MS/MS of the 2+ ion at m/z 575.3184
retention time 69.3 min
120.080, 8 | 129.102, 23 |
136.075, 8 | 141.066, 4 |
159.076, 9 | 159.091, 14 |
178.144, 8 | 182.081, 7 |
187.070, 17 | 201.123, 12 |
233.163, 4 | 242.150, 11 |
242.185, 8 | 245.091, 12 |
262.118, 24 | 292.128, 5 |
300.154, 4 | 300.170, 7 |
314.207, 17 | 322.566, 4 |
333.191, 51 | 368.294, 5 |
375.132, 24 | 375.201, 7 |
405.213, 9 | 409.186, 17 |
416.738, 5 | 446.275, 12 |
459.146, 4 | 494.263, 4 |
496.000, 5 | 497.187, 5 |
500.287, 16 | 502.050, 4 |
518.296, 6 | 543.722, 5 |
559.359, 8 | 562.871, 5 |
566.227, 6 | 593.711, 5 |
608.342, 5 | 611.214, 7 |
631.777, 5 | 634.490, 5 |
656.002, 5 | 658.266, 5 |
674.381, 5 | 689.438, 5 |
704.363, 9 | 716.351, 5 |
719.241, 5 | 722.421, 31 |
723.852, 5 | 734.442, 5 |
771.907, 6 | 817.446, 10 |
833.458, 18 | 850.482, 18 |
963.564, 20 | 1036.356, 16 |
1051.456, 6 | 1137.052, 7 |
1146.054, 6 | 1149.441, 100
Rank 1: GEIQYLIKW
Probability correct: 0.99
Alternatives: none close
Molecular formula: C56H84N12O14 | Calculated monoisotopic mass: 1148.6230 Da | Precursor mass error: -0.7 ppm | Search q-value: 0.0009 | Precursor neutral mass: 1148.622 Da
Assigned peaks: 136.075 [imm. Y], 159.076 [a2], 159.091 [imm. W], 187.070 [b2], 300.154 [b3], 333.191 [y2], 405.213 [int(IQY)], 446.275 [y3], 518.296 [int(IQYL)], 559.359 [y4], 704.363 [b6], 722.421 [y5], 817.446 [b7], 833.458 [y6-NH3], 850.482 [y6], 963.564 [y7]

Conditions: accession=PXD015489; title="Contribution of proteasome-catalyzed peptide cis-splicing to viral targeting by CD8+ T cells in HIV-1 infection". organism=Homo sapiens. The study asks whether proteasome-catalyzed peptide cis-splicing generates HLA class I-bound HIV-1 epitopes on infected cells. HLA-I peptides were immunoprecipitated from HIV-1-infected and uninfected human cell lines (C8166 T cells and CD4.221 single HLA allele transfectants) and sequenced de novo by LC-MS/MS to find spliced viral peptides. Sample preparation did not include digestion with a protease. MS instrument: Orbitrap Fusion Lumos.